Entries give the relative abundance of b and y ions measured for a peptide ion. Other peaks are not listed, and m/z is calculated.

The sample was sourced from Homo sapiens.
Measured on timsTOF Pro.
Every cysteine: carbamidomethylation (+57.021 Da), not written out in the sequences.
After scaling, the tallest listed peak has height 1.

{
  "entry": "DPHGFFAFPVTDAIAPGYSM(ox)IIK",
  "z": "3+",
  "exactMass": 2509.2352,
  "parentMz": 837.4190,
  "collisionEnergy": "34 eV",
  "msms": {"213.0870": [0.141, "b2"], "460.2085": [0.268, "b8(2+)"], "462.7466": [1.000, "y8(2+)"], "498.2652": [0.337, "y9(2+)"], "508.7349": [0.285, "b9(2+)"], "554.2358": [0.148, "b5"], "558.2691": [0.186, "b10(2+)"], "590.3257": [0.227, "y11(2+)"], "607.3484": [0.072, "y5"], "608.7929": [0.244, "b11(2+)"], "647.8392": [0.175, "y12(2+)"], "666.3064": [0.223, "b12(2+)"], "698.3630": [0.282, "y13(2+)"], "701.3042": [0.076, "b6"], "701.8250": [0.680, "b13(2+)"], "758.3670": [0.309, "b14(2+)"], "770.4117": [0.261, "y6"], "772.3413": [0.241, "b7"], "793.8856": [0.271, "b15(2+)"], "796.4236": [0.203, "y15(2+)"], "827.4332": [0.161, "y7"], "869.9578": [0.278, "y16(2+)"], "919.4097": [0.392, "b8"], "924.4859": [0.598, "y8"], "995.5230": [0.213, "y9"], "1108.6071": [0.148, "y10"], "1115.5309": [0.041, "b10"], "1126.0300": [0.299, "b21(2+)"], "1179.6442": [0.034, "y11"], "1216.5786": [0.113, "b11"], "1402.6426": [0.045, "b13"]}
}

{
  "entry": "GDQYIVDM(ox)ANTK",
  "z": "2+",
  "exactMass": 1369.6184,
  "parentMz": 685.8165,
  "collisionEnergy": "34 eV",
  "msms": {"301.1143": [1.000, "b3"], "362.2034": [0.133, "y3"], "433.2405": [0.253, "y4"], "464.1776": [0.421, "b4"], "577.2617": [0.425, "b5"], "580.2759": [0.393, "y5"], "676.3301": [0.042, "b6"], "695.3029": [0.151, "y6"], "794.3713": [0.172, "y7"], "907.4553": [0.263, "y8"], "1070.5187": [0.042, "y9"], "1224.5201": [0.035, "b11"]}
}

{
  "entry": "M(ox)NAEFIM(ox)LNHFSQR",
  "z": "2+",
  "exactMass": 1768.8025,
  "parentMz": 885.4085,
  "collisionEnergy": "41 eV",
  "msms": {"262.0856": [0.842, "b2"], "303.1775": [0.316, "y2"], "333.1227": [0.290, "b3"], "390.2096": [0.763, "y3"], "462.1653": [0.908, "b4"], "537.2780": [0.724, "y4"], "609.2337": [0.842, "b5"], "674.3369": [0.540, "y5"], "788.3798": [0.671, "y6"], "901.4639": [0.434, "y7"], "1048.4993": [1.000, "y8"], "1161.5834": [0.460, "y9"]}
}

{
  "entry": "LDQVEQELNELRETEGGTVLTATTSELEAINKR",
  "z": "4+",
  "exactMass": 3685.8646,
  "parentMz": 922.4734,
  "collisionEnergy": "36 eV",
  "msms": {"229.1183": [0.431, "b2"], "357.1768": [0.707, "b3"], "417.2568": [0.569, "y3"], "456.2453": [0.655, "b4"], "530.2933": [0.483, "y9(2+)"], "530.3409": [0.216, "y4"], "585.2878": [0.224, "b5"], "666.8595": [1.000, "y12(2+)"], "713.3464": [0.336, "b6"], "717.3834": [0.379, "y13(2+)"], "730.4206": [0.388, "y6"], "842.3890": [0.319, "b7"], "873.9835": [0.112, "y16(2+)"], "902.4942": [0.491, "y17(2+)"], "913.9420": [0.422, "b15(2+)"], "931.0049": [0.595, "y18(2+)"], "972.5472": [0.086, "y8"], "995.5262": [0.310, "y19(2+)"], "1046.0500": [0.422, "y20(2+)"], "1059.5793": [0.095, "y9"], "1110.5713": [0.216, "y21(2+)"], "1160.6270": [0.086, "y10"], "1245.1639": [0.604, "y23(2+)"], "1433.7594": [0.086, "y13"], "1546.8435": [0.181, "y14"]}
}

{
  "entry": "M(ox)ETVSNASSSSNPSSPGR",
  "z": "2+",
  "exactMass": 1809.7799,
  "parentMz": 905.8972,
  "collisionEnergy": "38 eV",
  "msms": {"277.0853": [0.731, "b2"], "329.1932": [1.000, "y3"], "378.1329": [0.274, "b3"], "416.2252": [0.608, "y4"], "477.2014": [0.297, "b4"], "503.2572": [0.406, "y5"], "564.2334": [0.151, "b5"], "600.3100": [0.892, "y6"], "678.2763": [0.283, "b6"], "714.3529": [0.566, "y7"], "749.3134": [0.528, "b7"], "801.3849": [0.472, "y8"], "836.3455": [0.231, "b8"], "888.4170": [0.307, "y9"], "923.3775": [0.344, "b9"], "975.4490": [0.316, "y10"], "1010.4095": [0.193, "b10"], "1062.4811": [0.354, "y11"], "1097.4415": [0.127, "b11"], "1133.5182": [0.170, "y12"], "1211.4845": [0.236, "b12"], "1247.5610": [0.141, "y13"], "1308.5372": [0.184, "b13"], "1334.5931": [0.255, "y14"], "1395.5692": [0.151, "b14"], "1433.6615": [0.047, "y15"], "1482.6013": [0.156, "b15"], "1534.7092": [0.109, "y16"], "1636.6755": [0.141, "b17"]}
}

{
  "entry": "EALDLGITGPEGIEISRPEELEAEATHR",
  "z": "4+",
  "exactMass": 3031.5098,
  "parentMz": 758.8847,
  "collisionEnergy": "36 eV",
  "msms": {"201.0870": [0.168, "b2"], "307.1562": [0.165, "y5(2+)"], "312.1779": [0.219, "y2"], "314.1711": [0.320, "b3"], "342.6748": [0.302, "y6(2+)"], "413.2256": [0.177, "y3"], "429.1980": [0.569, "b4"], "463.7382": [0.183, "y8(2+)"], "484.2627": [0.425, "y4"], "528.2595": [0.156, "y9(2+)"], "542.2820": [0.279, "b5"], "599.3035": [1.000, "b6"], "613.3052": [0.512, "y5"], "641.3071": [0.245, "y11(2+)"], "684.3423": [0.614, "y6"], "712.3876": [0.569, "b7"], "719.3577": [0.165, "y12(2+)"], "762.8737": [0.374, "y13(2+)"], "813.3849": [0.207, "y7"], "813.4352": [0.150, "b8"], "819.4157": [0.240, "y14(2+)"], "870.4567": [0.120, "b9"], "883.9370": [0.473, "y15(2+)"], "926.4690": [0.234, "y8"], "940.4791": [0.270, "y16(2+)"], "968.9898": [0.548, "y17(2+)"], "1033.5111": [0.192, "y18(2+)"], "1055.5116": [0.117, "y9"], "1082.0375": [0.740, "y19(2+)"], "1096.5521": [0.078, "b11"], "1110.5482": [0.419, "y20(2+)"], "1110.5734": [0.245, "b21(2+)"], "1153.5735": [0.138, "b12"], "1161.0720": [0.626, "y21(2+)"], "1175.0946": [0.168, "b22(2+)"], "1184.5542": [0.144, "y10"], "1246.1248": [0.141, "y23(2+)"], "1281.6069": [0.135, "y11"], "1302.6669": [0.030, "y24(2+)"], "1361.1769": [0.204, "b26(2+)"], "1395.7002": [0.030, "b14"], "1508.7843": [0.114, "b15"]}
}

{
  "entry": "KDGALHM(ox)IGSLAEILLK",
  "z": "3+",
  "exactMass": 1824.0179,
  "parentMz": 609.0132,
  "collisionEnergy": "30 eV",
  "msms": {"260.1969": [0.418, "y2"], "311.6690": [0.305, "b6(2+)"], "373.2809": [0.228, "y3"], "385.1867": [1.000, "b7(2+)"], "441.7287": [0.254, "b8(2+)"], "470.2395": [0.203, "b9(2+)"], "485.2718": [0.161, "b5"], "486.3650": [0.183, "y4"], "513.7555": [0.215, "b10(2+)"], "570.2975": [0.351, "b11(2+)"], "602.3545": [0.215, "y11(2+)"], "605.8161": [0.366, "b12(2+)"], "615.4076": [0.293, "y5"], "622.3307": [0.215, "b6"], "670.3373": [0.460, "b13(2+)"], "670.8840": [0.161, "y12(2+)"], "686.4447": [0.141, "y6"], "726.8794": [0.212, "b14(2+)"], "727.4260": [0.164, "y13(2+)"], "769.3661": [0.129, "b7"], "783.4214": [0.170, "b15(2+)"], "791.4553": [0.264, "y15(2+)"], "799.5287": [0.132, "y7"], "848.9688": [0.354, "y16(2+)"], "882.4502": [0.077, "b8"], "886.5608": [0.084, "y8"], "943.5823": [0.248, "y9"], "1026.5037": [0.039, "b10"], "1056.6664": [0.264, "y10"], "1139.5878": [0.119, "b11"], "1210.6249": [0.100, "b12"], "1339.6675": [0.215, "b13"], "1452.7516": [0.109, "b14"], "1565.8356": [0.090, "b15"]}
}